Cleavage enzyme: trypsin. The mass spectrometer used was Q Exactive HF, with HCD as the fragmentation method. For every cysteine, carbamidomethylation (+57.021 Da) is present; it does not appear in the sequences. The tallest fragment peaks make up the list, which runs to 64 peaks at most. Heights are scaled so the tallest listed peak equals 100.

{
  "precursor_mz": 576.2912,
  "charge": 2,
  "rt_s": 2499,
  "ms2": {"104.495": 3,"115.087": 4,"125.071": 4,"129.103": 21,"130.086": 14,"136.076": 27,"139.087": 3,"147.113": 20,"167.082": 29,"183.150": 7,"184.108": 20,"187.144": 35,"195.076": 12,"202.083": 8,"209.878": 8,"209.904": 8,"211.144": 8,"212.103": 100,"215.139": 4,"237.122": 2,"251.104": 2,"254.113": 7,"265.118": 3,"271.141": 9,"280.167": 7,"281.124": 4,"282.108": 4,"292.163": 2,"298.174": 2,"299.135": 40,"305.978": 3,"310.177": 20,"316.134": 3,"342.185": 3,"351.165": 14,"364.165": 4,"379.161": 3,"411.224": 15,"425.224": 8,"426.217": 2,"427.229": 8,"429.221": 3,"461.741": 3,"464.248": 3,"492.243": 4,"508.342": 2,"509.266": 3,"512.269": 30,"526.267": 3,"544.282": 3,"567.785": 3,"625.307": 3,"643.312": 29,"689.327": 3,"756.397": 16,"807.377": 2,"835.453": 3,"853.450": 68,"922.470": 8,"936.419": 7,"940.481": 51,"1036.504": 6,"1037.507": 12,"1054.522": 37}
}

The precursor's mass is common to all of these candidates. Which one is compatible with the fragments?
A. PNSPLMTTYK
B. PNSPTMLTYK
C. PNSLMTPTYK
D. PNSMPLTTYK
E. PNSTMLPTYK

A. Matches (b and y ions) = 12 for A, 10 for B, 9 for C, 10 for D and 9 for E.

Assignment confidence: 0.99
What each peak is: 129.103 y1-18, 130.086 y1-17, 136.076 Y immonium, 147.113 y1, 183.150 internal-PL-28, 184.108 a2, 195.076 b2-17, 202.083 internal-NS, 211.144 internal-PL, 212.103 b2, 237.122 internal-TY-28, 265.118 internal-TY, 271.141 a3, 280.167 internal-SPL-18, 281.124 b3-18, 282.108 b3-17, 292.163 y2-18, 298.174 internal-SPL, 299.135 b3, 310.177 y2, 342.185 internal-PLM, 379.161 b4-17, 411.224 y3, 427.229 y7^2+, 461.741 y8-18^2+, 492.243 b5-17, 512.269 y4, 544.282 internal-PLMTT, 567.785 precursor-17^2+, 625.307 y5-18, 643.312 y5, 756.397 y6, 853.450 y7, 922.470 y8-18, 940.481 y8, 1037.507 y9-17, 1054.522 y9